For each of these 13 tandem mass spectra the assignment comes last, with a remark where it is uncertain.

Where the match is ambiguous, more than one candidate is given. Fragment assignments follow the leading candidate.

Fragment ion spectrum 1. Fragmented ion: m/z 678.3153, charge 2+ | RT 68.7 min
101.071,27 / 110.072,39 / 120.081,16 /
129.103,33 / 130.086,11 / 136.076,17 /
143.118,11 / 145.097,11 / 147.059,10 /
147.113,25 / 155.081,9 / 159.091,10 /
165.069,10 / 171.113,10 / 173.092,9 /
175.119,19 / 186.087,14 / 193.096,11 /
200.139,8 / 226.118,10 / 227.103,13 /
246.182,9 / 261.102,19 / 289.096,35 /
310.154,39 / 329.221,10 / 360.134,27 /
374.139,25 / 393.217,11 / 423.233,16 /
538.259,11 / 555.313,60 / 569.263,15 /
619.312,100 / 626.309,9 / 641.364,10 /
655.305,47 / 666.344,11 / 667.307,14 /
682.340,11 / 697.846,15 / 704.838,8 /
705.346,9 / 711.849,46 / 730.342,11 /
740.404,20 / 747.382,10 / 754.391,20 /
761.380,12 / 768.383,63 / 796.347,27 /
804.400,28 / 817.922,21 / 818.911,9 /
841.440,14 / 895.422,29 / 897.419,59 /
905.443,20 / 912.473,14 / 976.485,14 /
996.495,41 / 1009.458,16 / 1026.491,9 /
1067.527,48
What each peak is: 175.119: y1, 768.383: y6, 897.419: y7, 996.495: y8, 1067.527: y9, 289.096: b2, 360.134: b3, 261.102: a2, 101.071: Imm-Q, 120.081: Imm-F
Rank 1: NC[Propionamide]AVEFNFGQR - 99%

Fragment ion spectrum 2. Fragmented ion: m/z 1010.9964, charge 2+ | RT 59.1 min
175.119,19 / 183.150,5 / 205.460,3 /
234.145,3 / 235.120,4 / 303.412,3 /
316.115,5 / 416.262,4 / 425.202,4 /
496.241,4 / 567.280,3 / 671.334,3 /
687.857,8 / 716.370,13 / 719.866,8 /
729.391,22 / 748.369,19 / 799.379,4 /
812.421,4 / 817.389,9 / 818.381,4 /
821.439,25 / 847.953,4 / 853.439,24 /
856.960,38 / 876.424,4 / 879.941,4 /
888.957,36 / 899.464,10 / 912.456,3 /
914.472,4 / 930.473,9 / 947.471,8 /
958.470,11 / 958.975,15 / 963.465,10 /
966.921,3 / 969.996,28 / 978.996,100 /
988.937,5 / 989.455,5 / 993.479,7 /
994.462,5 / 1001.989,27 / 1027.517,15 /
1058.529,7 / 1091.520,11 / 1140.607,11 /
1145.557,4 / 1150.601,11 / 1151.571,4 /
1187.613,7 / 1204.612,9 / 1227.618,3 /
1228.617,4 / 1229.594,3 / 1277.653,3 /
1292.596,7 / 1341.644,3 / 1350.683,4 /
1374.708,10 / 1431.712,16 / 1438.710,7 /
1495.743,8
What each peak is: 175.119: y1, 416.262: y3, 729.391: y6, 876.424: y7, 963.465: y8, 1091.520: y9, 1204.612: y10, 1341.644: y11, 671.334: y11++, 1438.710: y12, 719.866: y12++, 1495.743: y13, 748.369: y13++, 853.439: y15++, 888.957: y16++, 316.115: b3, 817.389: b8, 930.473: b9, 1058.529: b10, 1145.557: b11, 1292.596: b12, 899.464: y8-CH4SO, 1027.517: y9-CH4SO, 1140.607: y10-CH4SO, 1374.708: y12-CH4SO, 687.857: y12-CH4SO++, 716.370: y13-CH4SO++, 821.439: y15-CH4SO++, 856.960: y16-CH4SO++, 879.941: y16-H2O++, 799.379: b8-H2O, 912.456: b9-H2O, 978.996: prec-CH4SO++, 1001.989: prec-H2O++
Rank 1: EDAPIGPHLQSM[Oxidation]PSEQIR - 99%

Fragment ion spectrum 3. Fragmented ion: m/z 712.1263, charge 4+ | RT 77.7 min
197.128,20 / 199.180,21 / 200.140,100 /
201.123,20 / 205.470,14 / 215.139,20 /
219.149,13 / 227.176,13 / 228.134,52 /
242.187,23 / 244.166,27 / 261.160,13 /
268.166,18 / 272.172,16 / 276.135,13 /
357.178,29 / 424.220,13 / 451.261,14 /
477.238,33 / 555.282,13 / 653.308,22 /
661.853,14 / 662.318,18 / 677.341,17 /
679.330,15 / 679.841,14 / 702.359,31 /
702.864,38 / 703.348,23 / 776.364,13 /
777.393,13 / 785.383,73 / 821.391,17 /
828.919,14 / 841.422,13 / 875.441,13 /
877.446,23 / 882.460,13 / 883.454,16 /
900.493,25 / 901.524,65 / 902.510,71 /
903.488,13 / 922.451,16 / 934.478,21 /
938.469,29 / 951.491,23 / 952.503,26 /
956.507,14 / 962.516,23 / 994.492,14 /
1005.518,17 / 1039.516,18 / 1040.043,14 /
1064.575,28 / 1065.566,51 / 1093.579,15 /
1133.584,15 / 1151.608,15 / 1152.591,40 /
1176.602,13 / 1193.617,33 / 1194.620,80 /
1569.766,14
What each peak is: 477.238: y5, 677.341: y7, 1005.518: y11, 1133.584: y12, 424.220: y13+++, 1569.766: y16, 785.383: y16++, 877.446: y18++, 1039.516: y22++, 882.460: b10, 776.364: y16-H2O++, 1151.608: y24-NH3++, 268.166: b3-H2O, 962.516: b20-H2O++, 1176.602: b25-NH3++
Rank 1: VSVPSGQIGGPIALPSDHQTGGLSIGASSR - 90%

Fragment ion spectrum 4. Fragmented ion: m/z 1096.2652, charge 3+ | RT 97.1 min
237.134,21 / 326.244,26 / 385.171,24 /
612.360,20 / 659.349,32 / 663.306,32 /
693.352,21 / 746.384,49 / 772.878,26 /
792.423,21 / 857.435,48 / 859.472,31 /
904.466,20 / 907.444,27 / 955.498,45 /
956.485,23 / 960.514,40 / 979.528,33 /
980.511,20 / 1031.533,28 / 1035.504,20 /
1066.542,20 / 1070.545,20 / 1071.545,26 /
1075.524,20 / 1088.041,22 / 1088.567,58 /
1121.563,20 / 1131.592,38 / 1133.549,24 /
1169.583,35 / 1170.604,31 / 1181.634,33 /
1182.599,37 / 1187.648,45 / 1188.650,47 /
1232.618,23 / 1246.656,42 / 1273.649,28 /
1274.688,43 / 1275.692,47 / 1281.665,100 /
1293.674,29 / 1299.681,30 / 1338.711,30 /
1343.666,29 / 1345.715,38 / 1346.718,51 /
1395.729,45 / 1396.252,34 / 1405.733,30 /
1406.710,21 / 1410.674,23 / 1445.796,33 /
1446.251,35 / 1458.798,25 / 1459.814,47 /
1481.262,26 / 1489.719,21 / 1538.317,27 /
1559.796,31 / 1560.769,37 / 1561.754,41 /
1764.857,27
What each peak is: 955.498: y8, 1169.583: y10, 1405.733: y12, 980.511: y17++, 1181.634: y21++, 1281.665: y23++, 1481.262: y27++, 326.244: b3, 612.360: b6
Rank 1: IVLATNIAETSITINDIVHVVDSGLHKEER - 90%

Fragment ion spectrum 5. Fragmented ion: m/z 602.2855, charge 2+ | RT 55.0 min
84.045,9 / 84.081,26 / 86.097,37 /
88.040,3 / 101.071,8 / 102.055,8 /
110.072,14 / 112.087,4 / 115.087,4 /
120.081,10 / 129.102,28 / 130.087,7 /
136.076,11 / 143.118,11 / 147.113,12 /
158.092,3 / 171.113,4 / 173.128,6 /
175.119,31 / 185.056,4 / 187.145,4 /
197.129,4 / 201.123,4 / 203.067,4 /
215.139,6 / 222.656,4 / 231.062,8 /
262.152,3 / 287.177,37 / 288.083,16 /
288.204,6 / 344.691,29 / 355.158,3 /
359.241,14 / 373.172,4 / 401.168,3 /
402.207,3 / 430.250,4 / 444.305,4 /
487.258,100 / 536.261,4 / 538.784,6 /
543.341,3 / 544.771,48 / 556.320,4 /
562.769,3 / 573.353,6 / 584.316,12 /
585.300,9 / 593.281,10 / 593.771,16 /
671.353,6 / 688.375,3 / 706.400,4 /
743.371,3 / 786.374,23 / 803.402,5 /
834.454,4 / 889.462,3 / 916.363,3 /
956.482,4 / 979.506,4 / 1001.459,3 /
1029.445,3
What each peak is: 175.119: y1, 288.204: y2, 573.353: y4, 287.177: y4++, 916.363: b7, 1029.445: b8, 158.092: y1-NH3, 556.320: y4-NH3, 101.071: a1, 1001.459: a8, 593.281: prec-H2O++, 593.771: prec-NH3++, 84.045: Imm-E-H2O, 86.097: Imm-L/I, 88.040: Imm-D, 102.055: Imm-E, 112.087: Imm-R-NH3
Rank 1: QDEEERELR - 75%; alternatively DQEEERELR - 5%

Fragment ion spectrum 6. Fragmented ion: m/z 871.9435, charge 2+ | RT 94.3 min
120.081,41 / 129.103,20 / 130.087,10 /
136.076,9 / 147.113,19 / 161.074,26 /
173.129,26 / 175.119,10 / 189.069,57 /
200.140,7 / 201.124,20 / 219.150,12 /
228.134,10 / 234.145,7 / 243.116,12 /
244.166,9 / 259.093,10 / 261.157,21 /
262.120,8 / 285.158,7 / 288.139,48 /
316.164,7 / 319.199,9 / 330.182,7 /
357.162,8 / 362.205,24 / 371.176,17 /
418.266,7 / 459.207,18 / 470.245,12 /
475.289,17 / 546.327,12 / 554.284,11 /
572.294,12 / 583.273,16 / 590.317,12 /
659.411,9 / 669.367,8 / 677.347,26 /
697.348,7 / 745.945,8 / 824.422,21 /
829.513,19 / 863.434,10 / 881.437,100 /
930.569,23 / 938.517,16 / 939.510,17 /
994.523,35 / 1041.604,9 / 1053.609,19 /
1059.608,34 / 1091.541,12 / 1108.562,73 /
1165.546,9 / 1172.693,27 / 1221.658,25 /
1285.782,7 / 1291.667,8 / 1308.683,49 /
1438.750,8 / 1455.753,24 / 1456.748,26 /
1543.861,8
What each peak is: 147.113: y1, 261.157: y2, 362.205: y3, 475.289: y4, 590.317: y5, 677.347: y6, 824.422: y7, 881.437: y8, 994.523: y9, 1108.562: y10, 1221.658: y11, 1308.683: y12, 1455.753: y13, 189.069: b2, 288.139: b3, 129.103: y1-H2O, 130.087: y1-NH3, 1091.541: y10-NH3, 1291.667: y12-NH3, 161.074: a2, 863.434: prec-NH3++, 173.129: int. SI-CO, 200.140: int. IN-CO, 201.124: int. SI, 228.134: int. IN, 285.158: int. NLG, 120.081: Imm-F, 1456.748: y13 M+1
Rank 1: GMVFSINLGFSDLTNK - 99%

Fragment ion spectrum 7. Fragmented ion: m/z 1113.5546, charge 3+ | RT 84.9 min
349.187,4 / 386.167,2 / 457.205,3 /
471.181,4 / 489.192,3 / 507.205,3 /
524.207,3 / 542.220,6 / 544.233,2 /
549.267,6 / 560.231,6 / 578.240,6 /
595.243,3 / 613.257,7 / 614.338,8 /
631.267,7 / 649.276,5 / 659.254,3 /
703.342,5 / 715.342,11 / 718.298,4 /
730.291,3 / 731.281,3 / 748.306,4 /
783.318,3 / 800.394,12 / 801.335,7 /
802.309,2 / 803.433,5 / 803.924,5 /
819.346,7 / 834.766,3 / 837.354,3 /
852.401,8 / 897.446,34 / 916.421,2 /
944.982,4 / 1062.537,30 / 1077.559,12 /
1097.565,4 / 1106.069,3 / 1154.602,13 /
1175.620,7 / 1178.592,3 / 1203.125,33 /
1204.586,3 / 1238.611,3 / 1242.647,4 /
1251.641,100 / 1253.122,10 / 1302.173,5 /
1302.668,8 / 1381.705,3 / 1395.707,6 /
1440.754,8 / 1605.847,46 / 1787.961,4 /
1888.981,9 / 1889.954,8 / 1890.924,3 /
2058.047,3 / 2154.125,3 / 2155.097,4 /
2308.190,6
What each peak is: 715.342: y6, 852.401: y7, 1062.537: y9, 1175.620: y10, 1395.707: y12, 1605.847: y14, 803.433: y14++, 1888.981: y17, 944.982: y17++, 2154.125: y20, 1077.559: y20++, 1106.069: y21++, 2308.190: y22, 1154.602: y22++, 1203.125: y23++, 1251.641: y24++, 1302.173: y25++, 507.205: b6, 578.240: b7, 649.276: b8, 837.354: b10, 1097.565: y21-NH3++, 1242.647: y24-H2O++, 489.192: b6-H2O, 560.231: b7-H2O, 631.267: b8-H2O, 718.298: b9-H2O, 819.346: b10-H2O, 349.187: int. PPPG, 549.267: int. PPAPAD, 1302.668: y25++ M+1
Rank 1: SSSSSAAASTPPPGPPAPADPLGYLPLHGGYQYK - 90%

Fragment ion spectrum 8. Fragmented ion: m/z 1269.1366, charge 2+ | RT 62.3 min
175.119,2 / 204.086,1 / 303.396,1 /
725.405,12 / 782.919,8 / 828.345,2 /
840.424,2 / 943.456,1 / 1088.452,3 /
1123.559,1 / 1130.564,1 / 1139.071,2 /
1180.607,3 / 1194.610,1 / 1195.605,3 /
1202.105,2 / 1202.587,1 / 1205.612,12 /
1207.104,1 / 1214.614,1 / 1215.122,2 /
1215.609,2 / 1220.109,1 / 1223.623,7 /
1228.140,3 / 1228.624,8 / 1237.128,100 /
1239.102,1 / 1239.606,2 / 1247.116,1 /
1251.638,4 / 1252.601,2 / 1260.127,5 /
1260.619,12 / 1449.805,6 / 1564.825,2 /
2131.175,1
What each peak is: 175.119: y1, 1180.607: y11, 1449.805: y13, 725.405: y13++, 1564.825: y14, 782.919: y14++, 840.424: y15++, 1139.071: y21++, 1195.605: y22++, 1088.452: b10, 1130.564: y21-NH3++, 1237.128: prec-CH4SO++, 1260.127: prec-H2O++, 1260.619: prec-NH3++
Rank 1: M[Oxidation]LPQAATEDDIRGQLQSHGVQAR - 90%

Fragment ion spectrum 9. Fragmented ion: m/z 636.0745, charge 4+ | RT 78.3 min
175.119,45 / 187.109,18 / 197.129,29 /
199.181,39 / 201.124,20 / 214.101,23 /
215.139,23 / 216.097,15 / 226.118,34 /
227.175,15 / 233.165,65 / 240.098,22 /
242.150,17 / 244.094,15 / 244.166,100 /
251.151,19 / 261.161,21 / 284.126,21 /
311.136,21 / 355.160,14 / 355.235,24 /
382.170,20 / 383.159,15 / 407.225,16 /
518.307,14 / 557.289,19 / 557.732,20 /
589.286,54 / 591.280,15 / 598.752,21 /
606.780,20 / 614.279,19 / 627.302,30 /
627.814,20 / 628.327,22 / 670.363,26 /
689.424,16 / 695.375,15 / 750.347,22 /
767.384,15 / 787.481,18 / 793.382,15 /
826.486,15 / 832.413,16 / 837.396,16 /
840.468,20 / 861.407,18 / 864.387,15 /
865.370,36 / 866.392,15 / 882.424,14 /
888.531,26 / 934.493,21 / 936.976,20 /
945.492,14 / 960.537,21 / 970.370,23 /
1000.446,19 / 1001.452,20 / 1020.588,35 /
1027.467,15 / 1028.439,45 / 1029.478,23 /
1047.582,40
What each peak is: 175.119: y1, 670.363: y6, 840.468: y8, 261.161: b2, 233.165: a2
Rank 1: FLPSDPNHFIIGTDM[Oxidation]GLISHGTR - 60%

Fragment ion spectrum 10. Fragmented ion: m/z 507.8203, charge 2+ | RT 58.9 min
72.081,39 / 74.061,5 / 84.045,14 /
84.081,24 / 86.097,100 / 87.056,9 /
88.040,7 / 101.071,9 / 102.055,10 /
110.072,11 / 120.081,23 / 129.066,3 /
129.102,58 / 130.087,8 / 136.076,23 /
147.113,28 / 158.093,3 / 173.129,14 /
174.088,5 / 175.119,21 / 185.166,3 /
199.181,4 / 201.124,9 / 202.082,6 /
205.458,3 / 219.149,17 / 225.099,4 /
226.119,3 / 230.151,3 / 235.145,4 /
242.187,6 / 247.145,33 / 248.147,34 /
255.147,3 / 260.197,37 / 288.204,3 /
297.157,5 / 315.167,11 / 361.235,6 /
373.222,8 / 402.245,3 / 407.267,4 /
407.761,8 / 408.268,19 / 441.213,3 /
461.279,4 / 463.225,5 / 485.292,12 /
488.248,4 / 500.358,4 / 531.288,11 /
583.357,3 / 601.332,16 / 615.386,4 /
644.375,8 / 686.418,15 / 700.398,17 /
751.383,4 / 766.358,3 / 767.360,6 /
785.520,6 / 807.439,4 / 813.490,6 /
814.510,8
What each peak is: 175.119: y1, 288.204: y2, 500.358: y4, 615.386: y5, 686.418: y6, 814.510: y7, 407.761: y7++, 201.124: b2, 158.093: y1-NH3, 173.129: a2, 315.167: int. KAD, 72.081: Imm-V, 84.081: Imm-K-NH3, 86.097: Imm-L/I, 88.040: Imm-D
Rank 1: SLKADIVLR - 99%

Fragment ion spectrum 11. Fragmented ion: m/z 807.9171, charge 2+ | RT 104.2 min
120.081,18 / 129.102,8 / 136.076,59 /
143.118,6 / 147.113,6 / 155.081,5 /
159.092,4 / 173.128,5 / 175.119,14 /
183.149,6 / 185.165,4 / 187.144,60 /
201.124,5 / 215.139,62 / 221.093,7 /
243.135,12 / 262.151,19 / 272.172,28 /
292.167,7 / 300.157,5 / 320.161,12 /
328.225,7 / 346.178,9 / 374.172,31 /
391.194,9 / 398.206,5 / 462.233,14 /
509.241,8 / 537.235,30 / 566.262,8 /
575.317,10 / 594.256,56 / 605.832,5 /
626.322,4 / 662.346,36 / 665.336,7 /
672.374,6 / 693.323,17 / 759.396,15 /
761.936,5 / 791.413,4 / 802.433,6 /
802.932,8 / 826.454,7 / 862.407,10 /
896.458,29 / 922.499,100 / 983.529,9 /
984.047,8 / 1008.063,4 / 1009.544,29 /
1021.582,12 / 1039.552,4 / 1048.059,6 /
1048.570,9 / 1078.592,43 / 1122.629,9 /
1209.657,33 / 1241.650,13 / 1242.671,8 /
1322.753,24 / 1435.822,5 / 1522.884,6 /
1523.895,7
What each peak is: 175.119: y1, 262.151: y2, 391.194: y3, 462.233: y4, 575.317: y5, 662.346: y6, 922.499: y8, 1078.592: y10, 1241.650: y11, 374.172: b3, 537.235: b4, 594.256: b5, 693.323: b6, 791.413: y7-H2O, 346.178: a3, 509.241: a4, 566.262: a5, 173.128: int. SL-CO, 201.124: int. SL, 221.093: int. YG, 320.161: int. VYG, 120.081: Imm-F, 136.076: Imm-Y
Rank 1: [Gln->pyro-Glu]-QYVYGVLFSLAESR - 99%

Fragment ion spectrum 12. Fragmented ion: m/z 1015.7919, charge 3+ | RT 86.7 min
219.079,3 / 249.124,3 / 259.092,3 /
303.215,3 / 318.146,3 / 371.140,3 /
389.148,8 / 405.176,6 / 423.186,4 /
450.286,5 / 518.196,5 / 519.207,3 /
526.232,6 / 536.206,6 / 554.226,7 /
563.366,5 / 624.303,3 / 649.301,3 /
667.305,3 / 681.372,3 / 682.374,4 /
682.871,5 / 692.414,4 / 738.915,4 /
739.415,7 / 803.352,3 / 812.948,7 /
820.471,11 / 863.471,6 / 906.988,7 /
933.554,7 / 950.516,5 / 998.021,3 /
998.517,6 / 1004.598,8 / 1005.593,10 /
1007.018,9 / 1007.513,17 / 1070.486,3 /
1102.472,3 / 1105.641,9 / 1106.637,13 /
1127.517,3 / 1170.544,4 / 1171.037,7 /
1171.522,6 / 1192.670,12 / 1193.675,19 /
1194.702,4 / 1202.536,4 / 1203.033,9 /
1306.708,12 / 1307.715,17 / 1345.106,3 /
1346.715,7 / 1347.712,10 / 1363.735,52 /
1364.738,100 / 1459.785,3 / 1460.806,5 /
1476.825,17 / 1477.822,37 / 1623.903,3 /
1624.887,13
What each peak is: 1102.472: y18++, 1202.536: y20++, 259.092: b2, 624.303: b6-H2O, 1203.033: y20++ M+1
Rank 1: EEVGNISILQENDFGDFGM[Oxidation]DDREIMR - 30%; alternatively EEVGNISILQENDFGDFGMDDREIM[Oxidation]R - 25%

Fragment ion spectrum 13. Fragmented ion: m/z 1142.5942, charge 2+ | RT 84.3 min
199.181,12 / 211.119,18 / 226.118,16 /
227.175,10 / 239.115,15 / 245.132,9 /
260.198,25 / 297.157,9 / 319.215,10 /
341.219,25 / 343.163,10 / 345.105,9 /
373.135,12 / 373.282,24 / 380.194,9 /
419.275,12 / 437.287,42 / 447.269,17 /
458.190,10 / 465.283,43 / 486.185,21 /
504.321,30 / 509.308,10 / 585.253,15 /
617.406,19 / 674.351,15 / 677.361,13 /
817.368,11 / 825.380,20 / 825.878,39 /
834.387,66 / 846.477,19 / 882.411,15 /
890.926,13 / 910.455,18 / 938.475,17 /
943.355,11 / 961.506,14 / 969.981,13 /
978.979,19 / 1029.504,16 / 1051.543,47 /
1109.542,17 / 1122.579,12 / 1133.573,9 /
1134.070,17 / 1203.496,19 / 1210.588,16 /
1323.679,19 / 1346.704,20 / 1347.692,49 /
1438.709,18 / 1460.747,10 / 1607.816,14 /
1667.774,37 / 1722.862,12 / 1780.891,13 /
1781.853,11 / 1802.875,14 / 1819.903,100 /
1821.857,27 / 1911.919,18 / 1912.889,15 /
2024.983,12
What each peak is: 260.198: y2, 373.282: y3, 504.321: y4, 617.406: y5, 846.477: y7, 961.506: y8, 1346.704: y12, 1460.747: y13, 1607.816: y14, 227.175: b2, 465.283: b4, 969.981: y17-NH3++, 447.269: b4-H2O, 825.380: b15-NH3++, 199.181: a2, 437.287: a4, 343.163: int. LDN, 345.105: int. DND, 458.190: int. LDND, 825.878: b15-NH3++ M+1
Rank 1: IITHPNFNGNTLDNDIMLIK via the M+1 peak - 90%

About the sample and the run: Sample origin: Homo sapiens. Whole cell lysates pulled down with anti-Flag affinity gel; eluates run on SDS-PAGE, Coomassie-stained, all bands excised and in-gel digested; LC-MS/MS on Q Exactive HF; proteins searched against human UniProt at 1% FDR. Digestion of the proteins employed trypsin. Instrument: Q Exactive HF; fragmentation: HCD.